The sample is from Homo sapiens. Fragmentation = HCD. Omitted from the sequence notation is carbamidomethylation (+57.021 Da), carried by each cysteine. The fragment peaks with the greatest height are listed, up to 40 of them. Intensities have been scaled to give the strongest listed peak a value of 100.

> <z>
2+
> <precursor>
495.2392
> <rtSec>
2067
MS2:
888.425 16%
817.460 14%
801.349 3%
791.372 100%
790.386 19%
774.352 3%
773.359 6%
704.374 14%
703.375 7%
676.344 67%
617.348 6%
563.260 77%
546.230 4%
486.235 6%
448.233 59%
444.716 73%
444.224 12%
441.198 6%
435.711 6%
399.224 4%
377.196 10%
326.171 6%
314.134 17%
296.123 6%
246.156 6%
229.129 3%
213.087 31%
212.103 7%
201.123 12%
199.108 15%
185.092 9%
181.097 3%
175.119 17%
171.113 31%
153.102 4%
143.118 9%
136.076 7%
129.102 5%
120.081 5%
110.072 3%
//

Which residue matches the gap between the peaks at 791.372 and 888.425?
The interval measures 97.053 and matches proline (P), residue mass 97.053.

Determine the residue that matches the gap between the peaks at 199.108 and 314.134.
The spacing of 115.026 matches asparagine (N) with deamidation, whose residue mass is 115.027.

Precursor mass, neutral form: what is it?
From (m/z − 1.00728) × 2 we get 988.464 Da.

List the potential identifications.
{"TPN[+0.9840]LDAMAR": "99%"}

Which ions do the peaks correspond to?
a2 (171.113), y1 (175.119), b2-H2O (181.097), internal-PN[+0.9840]-CO (185.092), b2 (199.108), internal-PN[+0.9840] (213.087), y2-NH3 (229.129), y2 (246.156), b3-H2O (296.123), b3 (314.134), internal-PN[+0.9840]L (326.171), y3 (377.196), y8-H2O²⁺ (435.711), internal-PN[+0.9840]LD (441.198), y8²⁺ (444.716), y4 (448.233), prec-H2O²⁺ (486.235), y5-NH3 (546.230), y5 (563.260), y6 (676.344), y7-H2O (773.359), y7-NH3 (774.352), y7 (791.372), y8 (888.425)

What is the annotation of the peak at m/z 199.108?
m/z 199.108 = b2; the first 2 residues (TP), charge 1+.

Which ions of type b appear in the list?
b2 and b3.

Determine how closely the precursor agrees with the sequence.
The mass error is -0.9 ppm, as the calculated m/z is 495.2397.

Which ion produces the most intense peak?
The peak at m/z 791.372 is y7: the last 7 residues (NLDAMAR), charge 1+.